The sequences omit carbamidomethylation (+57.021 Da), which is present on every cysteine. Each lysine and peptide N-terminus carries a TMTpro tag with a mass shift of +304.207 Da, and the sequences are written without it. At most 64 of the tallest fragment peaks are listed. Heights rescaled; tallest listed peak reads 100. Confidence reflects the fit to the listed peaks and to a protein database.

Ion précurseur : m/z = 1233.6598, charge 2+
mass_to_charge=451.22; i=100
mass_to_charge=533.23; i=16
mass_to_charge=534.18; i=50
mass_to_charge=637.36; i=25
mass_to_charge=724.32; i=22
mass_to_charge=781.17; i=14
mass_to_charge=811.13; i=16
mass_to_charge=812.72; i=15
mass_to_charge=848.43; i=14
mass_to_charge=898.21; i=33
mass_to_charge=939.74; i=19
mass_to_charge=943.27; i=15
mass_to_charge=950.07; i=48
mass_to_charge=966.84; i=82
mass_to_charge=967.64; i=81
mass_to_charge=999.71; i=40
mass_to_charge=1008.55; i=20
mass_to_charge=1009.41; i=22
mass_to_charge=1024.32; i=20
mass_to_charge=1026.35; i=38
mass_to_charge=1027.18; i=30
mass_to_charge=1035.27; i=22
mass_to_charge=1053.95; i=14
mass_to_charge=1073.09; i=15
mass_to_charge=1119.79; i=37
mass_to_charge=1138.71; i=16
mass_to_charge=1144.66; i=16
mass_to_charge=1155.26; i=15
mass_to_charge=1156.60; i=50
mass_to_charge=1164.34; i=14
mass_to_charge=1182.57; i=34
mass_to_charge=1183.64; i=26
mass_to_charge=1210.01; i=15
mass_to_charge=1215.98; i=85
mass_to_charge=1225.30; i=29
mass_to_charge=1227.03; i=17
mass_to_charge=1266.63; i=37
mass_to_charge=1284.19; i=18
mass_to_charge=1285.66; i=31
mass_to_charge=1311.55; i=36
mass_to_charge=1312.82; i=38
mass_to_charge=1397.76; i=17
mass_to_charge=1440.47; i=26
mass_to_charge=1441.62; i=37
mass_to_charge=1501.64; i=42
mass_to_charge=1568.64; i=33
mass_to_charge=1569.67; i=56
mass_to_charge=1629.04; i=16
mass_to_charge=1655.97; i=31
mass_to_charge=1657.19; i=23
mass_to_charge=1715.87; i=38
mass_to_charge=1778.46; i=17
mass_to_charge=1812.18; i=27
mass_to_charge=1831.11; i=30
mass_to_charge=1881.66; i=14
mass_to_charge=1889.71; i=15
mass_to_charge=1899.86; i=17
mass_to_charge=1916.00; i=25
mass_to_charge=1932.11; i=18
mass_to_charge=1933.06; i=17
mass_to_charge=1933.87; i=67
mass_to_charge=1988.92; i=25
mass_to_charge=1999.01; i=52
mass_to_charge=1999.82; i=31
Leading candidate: NDKSEEEQSSSSVK
Match probability: 99%
Alternatives: none found
Modifications: only the fixed ones | Elemental formula: C84[13C]21H175N21[15N]6O39 | Theoretical neutral mass: 2465.3067 Da | Precursor error: -0.7 ppm | Bonds covered: 10 of 13 | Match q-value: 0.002 | Protein match: Heterogeneous nuclear ribonucleoproteins C1/C2 (HNRNPC, P07910) | Residues: 230-243 | Neutral mass: 2465.305 Da
Fragment assignments: y1 (451.22); y3 (637.36); y4 (724.32); y5 (811.13); y6 (898.21); y7 (1026.35); y12++ (966.84); y13++ (1024.32); b2 (534.18); b5 (1182.57); b6 (1311.55); b7 (1440.47); b8 (1568.64); b9 (1655.97); y2-NH3 (533.23); y7-NH3 (1009.41); y12-NH3 (1916.00); b12-NH3 (1899.86); y7-H2O or b13++ (1008.55); y7 M+1 (1027.18); b5 M+1 (1183.64)

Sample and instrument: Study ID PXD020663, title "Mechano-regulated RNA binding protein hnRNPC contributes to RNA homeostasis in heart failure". The biological source of the sample is Homo sapiens. The peptides result from digestion with trypsin. Which instrument and fragmentation? Orbitrap Fusion Lumos and CID. Fragments were measured at unit resolution, so match them within 0.5 m/z.